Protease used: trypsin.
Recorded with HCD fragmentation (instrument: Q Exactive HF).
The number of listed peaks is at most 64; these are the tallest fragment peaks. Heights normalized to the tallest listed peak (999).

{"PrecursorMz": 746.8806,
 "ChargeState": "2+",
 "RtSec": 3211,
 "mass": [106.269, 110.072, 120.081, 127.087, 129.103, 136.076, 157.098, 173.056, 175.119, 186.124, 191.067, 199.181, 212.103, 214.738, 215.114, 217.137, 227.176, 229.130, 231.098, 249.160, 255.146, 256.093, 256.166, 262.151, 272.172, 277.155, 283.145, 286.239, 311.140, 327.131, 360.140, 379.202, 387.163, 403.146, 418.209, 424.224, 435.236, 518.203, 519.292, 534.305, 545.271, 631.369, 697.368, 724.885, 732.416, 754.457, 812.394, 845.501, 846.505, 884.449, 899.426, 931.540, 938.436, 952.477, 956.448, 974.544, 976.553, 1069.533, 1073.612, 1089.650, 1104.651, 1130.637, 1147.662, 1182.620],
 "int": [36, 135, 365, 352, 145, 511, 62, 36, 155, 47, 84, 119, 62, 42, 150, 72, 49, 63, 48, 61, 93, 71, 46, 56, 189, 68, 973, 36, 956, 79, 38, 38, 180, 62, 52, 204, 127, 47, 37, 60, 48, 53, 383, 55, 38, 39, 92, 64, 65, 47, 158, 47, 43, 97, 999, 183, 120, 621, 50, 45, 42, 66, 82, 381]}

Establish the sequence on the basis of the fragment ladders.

The precursor at m/z 746.8806, charge 2+, has a neutral mass of 1491.747 Da.

The y-ion series, read from the C-terminus, with a start of 19.018 (water plus a proton):
y1 175.119: +156.101 = R
y2 272.172: +97.053 = P
y3 435.236: +163.064 = Y
y4 534.305: +99.069 = V
y5 697.368: +163.063 = Y
y6 812.394: +115.026 = D
y7 899.426: +87.032 = S
y8 956.448: +57.022 = G
y9 1069.533: +113.085 = L/I
y10 1182.620: +113.087 = L/I
From the last y ion to the intact peptide (MH+): 310.13 = a mass that would fit F + Y

Starting from a proton (1.007), the b series reads from the N-terminus:
b2 311.140: +310.133 = a mass that would fit F + Y
b3 424.224: +113.084 = L/I

Partial sequence: {310.133}LLGSDYVYPR. L = Leu or Ile.

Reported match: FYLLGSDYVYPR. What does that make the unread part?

310.133: FY, 310.132 by calculation
Whole peptide: calculated 1491.740 Da, measured 1491.747.

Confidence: almost certain
Annotated peaks:
  120.081 imm F
  136.076 imm Y
  175.119 y1+
  199.181 int LL-CO
  227.176 int LL
  249.160 int YL-CO
  255.146 y2-NH3+
  272.172 y2+
  277.155 int YL
  283.145 a2+
  311.140 b2+
  418.209 y3-NH3+
  424.224 b3+
  435.236 y3+
  534.305 y4+
  697.368 y5+
  812.394 y6+
  899.426 y7+
  938.436 y8-H2O+
  956.448 y8+
  1069.533 y9+
  1182.620 y10+